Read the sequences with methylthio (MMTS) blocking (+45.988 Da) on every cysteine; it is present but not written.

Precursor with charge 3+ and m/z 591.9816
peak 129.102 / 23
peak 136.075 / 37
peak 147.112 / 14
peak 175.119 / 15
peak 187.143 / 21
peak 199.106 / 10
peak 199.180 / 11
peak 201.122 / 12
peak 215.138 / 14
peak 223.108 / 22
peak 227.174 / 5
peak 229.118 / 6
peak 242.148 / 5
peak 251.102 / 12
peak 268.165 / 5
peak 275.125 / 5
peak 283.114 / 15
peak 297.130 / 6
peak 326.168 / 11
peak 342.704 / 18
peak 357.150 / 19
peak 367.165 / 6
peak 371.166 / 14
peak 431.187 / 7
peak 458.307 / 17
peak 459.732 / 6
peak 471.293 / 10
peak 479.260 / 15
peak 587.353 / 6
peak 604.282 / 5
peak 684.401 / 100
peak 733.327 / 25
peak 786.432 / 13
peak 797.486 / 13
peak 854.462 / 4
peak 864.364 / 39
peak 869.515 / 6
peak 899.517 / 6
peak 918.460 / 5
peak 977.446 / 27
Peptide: HHSIEEMIIPEVIAR (confidence 99%)
Modifications: none
Calculated monoisotopic mass: 1772.9243 Da
Mass error: -0.8 ppm
Share of listed intensity explained: 52%
Bonds covered: 9 of 14
Protein: Phosphopantothenate--cysteine ligase CAB2 (CAB2, P40506)
Location: 336-350
Organism: Saccharomyces cerevisiae
Residues whose order the peaks leave open: S3-E5, V12-A14
Marked peaks: 175.119: y1 | 458.307: y4 | 587.353: y5 | 684.401: y6 | 342.704: y6^2+ | 797.486: y7 | 275.125: b2 | 604.282: b5 | 733.327: b6 | 367.165: b6^2+ | 864.364: b7 | 977.446: b8 | 229.118: b4-H2O^2+ | 199.180: II-CO internal | 201.122: SI internal | 227.174: II internal | 326.168: PEV internal

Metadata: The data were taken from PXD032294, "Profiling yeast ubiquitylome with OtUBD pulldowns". Organism: Saccharomyces cerevisiae. Sample details: material: whole cell lysate, affinity pulldown eluate; medium: YPD; time: mid-exponential phase. Cleavage enzyme: trypsin. The experiment used Q Exactive as its mass spectrometer.